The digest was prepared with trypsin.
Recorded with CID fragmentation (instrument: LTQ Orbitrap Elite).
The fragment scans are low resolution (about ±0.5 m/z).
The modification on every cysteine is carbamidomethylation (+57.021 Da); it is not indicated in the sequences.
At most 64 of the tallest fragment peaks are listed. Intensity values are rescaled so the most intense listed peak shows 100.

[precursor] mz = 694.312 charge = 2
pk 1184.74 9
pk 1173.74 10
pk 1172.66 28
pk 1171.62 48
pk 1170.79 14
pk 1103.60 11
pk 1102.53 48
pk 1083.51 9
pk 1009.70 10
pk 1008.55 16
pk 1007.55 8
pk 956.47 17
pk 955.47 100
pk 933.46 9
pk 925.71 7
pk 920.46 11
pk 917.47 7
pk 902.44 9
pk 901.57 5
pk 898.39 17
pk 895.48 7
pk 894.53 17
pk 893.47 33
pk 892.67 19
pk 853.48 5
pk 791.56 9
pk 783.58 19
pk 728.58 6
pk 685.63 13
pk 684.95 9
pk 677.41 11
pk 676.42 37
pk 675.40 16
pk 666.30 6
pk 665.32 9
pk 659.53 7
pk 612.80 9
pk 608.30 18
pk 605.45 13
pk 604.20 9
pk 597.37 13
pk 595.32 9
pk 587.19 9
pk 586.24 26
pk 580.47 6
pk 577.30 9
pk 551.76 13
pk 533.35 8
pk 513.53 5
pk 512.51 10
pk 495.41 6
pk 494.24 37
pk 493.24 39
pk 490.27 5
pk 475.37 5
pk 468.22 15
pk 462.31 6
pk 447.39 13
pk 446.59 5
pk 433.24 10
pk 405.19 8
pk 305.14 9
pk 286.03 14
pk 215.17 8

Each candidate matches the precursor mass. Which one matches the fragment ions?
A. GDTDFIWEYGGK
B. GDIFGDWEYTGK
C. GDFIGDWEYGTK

B

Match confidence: 0.99
What each peak is: y3 at 305.14 | y4 at 468.22 | y5 at 597.37 | y6 at 783.58 | y7 at 898.39 | y8 at 955.47 | y9 at 1102.53 | y9++ at 551.76 | y10++ at 608.30 | b3 at 286.03 | b4 at 433.24 | b5 at 490.27 | b6 at 605.45 | b7 at 791.56 | b8 at 920.46 | b9 at 1083.51 | y5-NH3 at 580.47 | b8-H2O at 902.44 | a4 at 405.19 | a5 at 462.31 | p-H2O++ at 685.63 | y8 13C at 956.47 | y9 13C at 1103.60